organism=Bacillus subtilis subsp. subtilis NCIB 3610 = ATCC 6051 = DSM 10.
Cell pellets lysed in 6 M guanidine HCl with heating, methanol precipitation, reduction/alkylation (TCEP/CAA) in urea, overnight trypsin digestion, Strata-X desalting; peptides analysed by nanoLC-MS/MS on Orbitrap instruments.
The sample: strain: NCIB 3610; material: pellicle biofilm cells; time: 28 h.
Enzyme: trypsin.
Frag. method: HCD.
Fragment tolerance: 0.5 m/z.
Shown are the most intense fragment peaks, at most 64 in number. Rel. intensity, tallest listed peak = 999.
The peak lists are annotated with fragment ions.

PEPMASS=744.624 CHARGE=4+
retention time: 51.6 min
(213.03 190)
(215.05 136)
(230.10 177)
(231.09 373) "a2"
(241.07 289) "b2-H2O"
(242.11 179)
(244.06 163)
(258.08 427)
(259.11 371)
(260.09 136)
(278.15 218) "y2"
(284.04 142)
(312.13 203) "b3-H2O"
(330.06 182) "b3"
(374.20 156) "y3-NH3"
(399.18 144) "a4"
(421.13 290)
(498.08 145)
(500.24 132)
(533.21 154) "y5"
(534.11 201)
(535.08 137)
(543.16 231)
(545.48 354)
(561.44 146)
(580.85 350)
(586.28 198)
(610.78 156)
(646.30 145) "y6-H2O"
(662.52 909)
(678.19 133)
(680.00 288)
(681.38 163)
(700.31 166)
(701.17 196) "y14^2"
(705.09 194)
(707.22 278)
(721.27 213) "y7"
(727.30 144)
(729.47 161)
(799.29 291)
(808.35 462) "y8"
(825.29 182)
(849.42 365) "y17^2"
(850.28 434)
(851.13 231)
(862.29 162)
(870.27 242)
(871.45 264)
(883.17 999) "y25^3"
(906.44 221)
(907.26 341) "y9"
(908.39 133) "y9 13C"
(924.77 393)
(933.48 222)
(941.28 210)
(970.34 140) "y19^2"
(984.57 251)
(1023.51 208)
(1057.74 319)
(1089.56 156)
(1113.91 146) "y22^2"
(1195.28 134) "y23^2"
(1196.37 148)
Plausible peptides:
- EEAPC(cam)YISSLKPSIGHGELVSGMAALMK (prob. 99%)
Calculated monoisotopic mass: 2974.4602 Da
Cleavages seen: 11 of 27
From protein: Polyketide synthase PksR (pksR, O31784)
Position in protein: 1847-1874
Measured neutral mass: 2974.467 Da
Order not shown by the fragments: E1-A3, P4-C5, I7-S9, L10-K11, P12-I14, G15-L19, G22-M23, A24-L26, M27-K28